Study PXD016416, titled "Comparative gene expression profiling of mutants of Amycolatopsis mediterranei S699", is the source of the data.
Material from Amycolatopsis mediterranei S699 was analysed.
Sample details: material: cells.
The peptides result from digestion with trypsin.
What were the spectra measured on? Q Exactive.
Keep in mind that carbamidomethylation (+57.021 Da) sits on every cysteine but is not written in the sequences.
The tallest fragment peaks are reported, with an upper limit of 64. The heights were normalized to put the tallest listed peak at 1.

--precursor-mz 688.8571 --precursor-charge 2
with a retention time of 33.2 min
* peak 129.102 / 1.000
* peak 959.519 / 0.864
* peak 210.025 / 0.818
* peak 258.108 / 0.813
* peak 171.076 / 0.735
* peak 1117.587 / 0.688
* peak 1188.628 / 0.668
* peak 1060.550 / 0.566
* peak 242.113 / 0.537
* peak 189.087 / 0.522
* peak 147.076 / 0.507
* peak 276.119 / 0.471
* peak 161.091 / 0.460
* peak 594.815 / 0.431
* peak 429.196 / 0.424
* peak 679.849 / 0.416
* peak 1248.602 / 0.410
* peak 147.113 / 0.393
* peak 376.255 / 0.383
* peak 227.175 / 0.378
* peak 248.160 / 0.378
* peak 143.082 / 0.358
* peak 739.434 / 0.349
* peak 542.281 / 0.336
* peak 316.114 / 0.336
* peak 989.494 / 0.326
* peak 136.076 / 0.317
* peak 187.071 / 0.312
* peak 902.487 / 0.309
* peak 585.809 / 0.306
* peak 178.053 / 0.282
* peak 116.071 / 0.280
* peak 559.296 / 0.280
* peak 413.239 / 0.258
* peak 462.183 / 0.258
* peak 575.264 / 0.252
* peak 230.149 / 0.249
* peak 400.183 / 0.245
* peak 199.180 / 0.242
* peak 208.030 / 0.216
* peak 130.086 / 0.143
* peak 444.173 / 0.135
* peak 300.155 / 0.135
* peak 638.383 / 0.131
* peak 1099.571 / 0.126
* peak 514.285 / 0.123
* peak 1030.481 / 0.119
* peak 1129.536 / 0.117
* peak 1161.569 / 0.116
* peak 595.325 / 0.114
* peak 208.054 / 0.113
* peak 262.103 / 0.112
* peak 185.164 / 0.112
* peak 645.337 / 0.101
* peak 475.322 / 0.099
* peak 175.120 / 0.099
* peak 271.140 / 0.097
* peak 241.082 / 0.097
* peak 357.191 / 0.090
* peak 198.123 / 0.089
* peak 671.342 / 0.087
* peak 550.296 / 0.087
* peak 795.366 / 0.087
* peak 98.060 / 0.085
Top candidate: STAGTGYTYVTKK [95%]
Modified residues: none; Formula: C61H97N15O21; Cleavages seen: 10 of 12; Observed mass: 1375.700 Da
Annotated peaks: 129.102 is y(1)-H2O | 130.086 is y(1)-NH3 | 136.076 is immonium Y | 147.113 is y(1) | 161.091 is a(2) | 171.076 is b(2)-H2O | 189.087 is b(2) | 230.149 is TK internal | 242.113 is b(3)-H2O | 376.255 is y(3) | 400.183 is b(5)-H2O | 475.322 is y(4) | 550.296 is y(10)-H2O^2+ | 559.296 is y(10)^2+ | 585.809 is y(11)-H2O^2+ | 594.815 is y(11)^2+ | 638.383 is y(5) | 645.337 is y(12)^2+ | 679.849 is precursor-H2O^2+ | 739.434 is y(6) | 902.487 is y(7) | 959.519 is y(8) | 1099.571 is y(10)-H2O | 1117.587 is y(10) | 1188.628 is y(11)